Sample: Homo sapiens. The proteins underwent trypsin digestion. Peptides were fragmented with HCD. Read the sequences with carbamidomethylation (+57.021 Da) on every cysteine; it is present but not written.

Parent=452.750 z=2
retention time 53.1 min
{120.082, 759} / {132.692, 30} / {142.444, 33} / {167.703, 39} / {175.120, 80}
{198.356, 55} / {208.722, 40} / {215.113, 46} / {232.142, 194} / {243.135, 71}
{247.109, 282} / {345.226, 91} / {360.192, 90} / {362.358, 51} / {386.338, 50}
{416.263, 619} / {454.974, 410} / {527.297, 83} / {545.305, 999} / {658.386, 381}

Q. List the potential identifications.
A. [Acetyl]-GFLEALGR
Probability: 99%

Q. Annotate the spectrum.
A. 175.120 -> y1 | 232.142 -> y2 | 345.226 -> y3 | 416.263 -> y4 | 545.305 -> y5 | 658.386 -> y6 | 247.109 -> b2 | 360.192 -> b3 | 215.113 -> y2-17 | 527.297 -> y5-18 | 243.135 -> internal LE | 120.082 -> imm(F)

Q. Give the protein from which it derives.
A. Cytosolic 5'-nucleotidase 1A (NT5C1A, Q9BXI3), residues 252 to 259.

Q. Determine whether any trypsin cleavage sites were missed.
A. Zero.